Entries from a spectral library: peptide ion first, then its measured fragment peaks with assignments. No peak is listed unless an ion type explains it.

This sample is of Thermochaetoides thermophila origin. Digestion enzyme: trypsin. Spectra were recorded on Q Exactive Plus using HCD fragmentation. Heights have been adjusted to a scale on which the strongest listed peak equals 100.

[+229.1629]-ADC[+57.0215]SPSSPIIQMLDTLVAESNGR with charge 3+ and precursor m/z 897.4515
<peaks>
183.149 : 20% int. PI-28
211.144 : 18% int. PI
230.169 : 32% intact tag
242.149 : 18% int. IQ
416.232 : 12% b2
433.214 : 24% y4
452.286 : 16% int. PIIQ
562.256 : 26% y5
633.293 : 67% y6
663.296 : 44% b4
732.362 : 85% y7
845.443 : 29% y8
847.378 : 20% b6
906.413 : 11% a7
916.401 : 41% b7-18
934.412 : 100% b7
946.494 : 39% y9
1061.518 : 68% y10
1116.552 : 12% a9
1144.539 : 83% b9
1174.603 : 57% y11
1257.630 : 46% b10
1305.640 : 28% y12
1385.681 : 12% b11
1433.696 : 19% y13
</peaks>
Probability correct: 99%

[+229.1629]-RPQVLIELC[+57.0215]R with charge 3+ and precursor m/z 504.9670
<peaks>
133.043 : 21% C(cam) immonium
175.118 : 57% y1
230.170 : 36% intact tag
318.122 : 17% y2-17
412.270 : 25% b5^2+
448.232 : 26% y3
468.811 : 32% b6^2+
483.323 : 14% b2
533.333 : 100% b7^2+
577.275 : 54% y4
589.875 : 31% b8^2+
594.355 : 43% b3-17
690.358 : 67% y5
693.426 : 30% b4-17
803.443 : 45% y6
806.508 : 15% b5-17
902.512 : 14% y7
1065.658 : 14% b7
</peaks>
Probability correct: 99%

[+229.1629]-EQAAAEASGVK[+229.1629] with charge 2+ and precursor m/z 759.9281
<peaks>
230.169 : 100% intact tag
359.211 : 54% b1
376.275 : 75% y1
475.345 : 18% y2
487.270 : 52% b2
532.366 : 36% y3
558.307 : 54% b3
619.396 : 42% y4
629.343 : 64% b4
690.434 : 63% y5
700.378 : 42% b5
750.925 : 51% precursor-18^2+
819.476 : 45% y6
829.422 : 74% b6
890.513 : 58% y7
900.463 : 39% b7
961.550 : 65% y8
987.486 : 31% b8
1032.589 : 40% y9
1044.509 : 34% b9
1143.582 : 50% b10
1160.647 : 49% y10
</peaks>
Probability correct: 99%